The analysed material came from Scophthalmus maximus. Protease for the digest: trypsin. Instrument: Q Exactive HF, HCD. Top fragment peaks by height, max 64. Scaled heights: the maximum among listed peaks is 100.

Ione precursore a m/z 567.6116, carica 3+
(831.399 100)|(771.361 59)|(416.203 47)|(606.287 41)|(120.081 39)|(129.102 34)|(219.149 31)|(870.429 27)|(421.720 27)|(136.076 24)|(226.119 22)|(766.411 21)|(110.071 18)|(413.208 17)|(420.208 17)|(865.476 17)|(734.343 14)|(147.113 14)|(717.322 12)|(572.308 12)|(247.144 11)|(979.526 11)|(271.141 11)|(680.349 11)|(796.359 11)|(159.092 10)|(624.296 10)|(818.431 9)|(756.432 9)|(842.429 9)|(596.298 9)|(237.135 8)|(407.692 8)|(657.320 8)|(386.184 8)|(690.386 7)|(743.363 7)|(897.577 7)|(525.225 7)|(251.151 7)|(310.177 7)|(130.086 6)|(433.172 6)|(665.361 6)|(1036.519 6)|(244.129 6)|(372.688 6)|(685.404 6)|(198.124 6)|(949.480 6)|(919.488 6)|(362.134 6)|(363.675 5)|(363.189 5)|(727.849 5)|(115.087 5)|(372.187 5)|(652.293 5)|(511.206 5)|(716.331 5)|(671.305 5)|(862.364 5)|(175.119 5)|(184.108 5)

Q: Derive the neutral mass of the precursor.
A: The neutral mass is 1699.813 Da, from (m/z − 1.00728) × 3.

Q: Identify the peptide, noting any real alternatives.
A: FVIHC[Carbamidomethyl]NVPQWGSEK
Probability: 0.99

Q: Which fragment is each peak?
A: immonium H = 110.071, immonium F = 120.081, y1-H2O+ = 129.102, y1-NH3+ = 130.086, y1+ = 147.113, immonium W = 159.092, PQ-CO internal = 198.124, a2+ = 219.149, PQ internal = 226.119, b2+ = 247.144, IH internal = 251.151, y3+ = 363.189, b6++ = 386.184, y7-NH3++ = 407.692, y7++ = 416.203, y4+ = 420.208, HC[Carbamidomethyl]NV internal = 511.206, IHC[Carbamidomethyl]N internal = 525.225, y5+ = 606.287, b5+ = 657.320, y11++ = 671.305, y6-H2O+ = 716.331, y6-NH3+ = 717.322, y12++ = 727.849, y6+ = 734.343, a6+ = 743.363, b6+ = 771.361, y7+ = 831.399, a7+ = 842.429, b7+ = 870.429, b8-H2O+ = 949.480

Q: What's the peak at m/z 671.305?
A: What appears at m/z 671.305 is y11++, namely the last 11 residues (HCNVPQWGSEK), charge 2+.

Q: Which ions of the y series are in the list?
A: y1, y3, y4, y5, y6, y7, y11 and y12.